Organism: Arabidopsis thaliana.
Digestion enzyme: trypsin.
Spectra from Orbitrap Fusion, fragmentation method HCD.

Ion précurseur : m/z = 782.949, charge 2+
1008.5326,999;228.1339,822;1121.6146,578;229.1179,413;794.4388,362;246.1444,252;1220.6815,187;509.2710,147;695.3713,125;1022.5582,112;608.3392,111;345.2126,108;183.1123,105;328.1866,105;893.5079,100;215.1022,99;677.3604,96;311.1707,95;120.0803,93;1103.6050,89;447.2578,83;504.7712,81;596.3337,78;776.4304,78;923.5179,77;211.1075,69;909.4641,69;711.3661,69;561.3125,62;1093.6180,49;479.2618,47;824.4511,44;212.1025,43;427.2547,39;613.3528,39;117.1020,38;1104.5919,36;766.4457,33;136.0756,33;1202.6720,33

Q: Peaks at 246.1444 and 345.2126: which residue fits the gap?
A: The peaks are 99.0682 apart, matching valine (V) with residue mass 99.0684.

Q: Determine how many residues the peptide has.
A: 15 residues long.

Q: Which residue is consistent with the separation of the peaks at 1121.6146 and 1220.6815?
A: Observed difference: 99.0669. Matching residue: valine (V). Residue mass: 99.0684.

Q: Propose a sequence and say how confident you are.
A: VPTPNVSVVDLVVQV - 0.95 or PVTPNVSVVDLVVQV - 0.05

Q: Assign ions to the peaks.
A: 246.1444 is y(2); 345.2126 is y(3); 509.2710 is b(5); 608.3392 is b(6); 695.3713 is b(7); 794.4388 is b(8); 893.5079 is b(9); 1008.5326 is b(10); 1121.6146 is b(11); 1220.6815 is b(12); 228.1339 is y(2)-H2O; 229.1179 is y(2)-NH3; 328.1866 is y(3)-NH3; 427.2547 is y(4)-NH3; 677.3604 is b(7)-H2O; 776.4304 is b(8)-H2O; 1103.6050 is b(11)-H2O; 1104.5919 is b(11)-NH3; 1202.6720 is b(12)-H2O; 766.4457 is a(8); 1093.6180 is a(11); 212.1025 is int. PN; 215.1022 is int. VD; 311.1707 is int. PNV

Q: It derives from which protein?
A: Glyceraldehyde-3-phosphate dehydrogenase GAPA1, chloroplastic (GAPA1, P25856), residues 295 to 309 (shared; other genes: 4).

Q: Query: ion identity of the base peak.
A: Assignment for m/z 1008.5326: b(10), i.e. the first 10 residues (VPTPNVSVVD), charge 1+.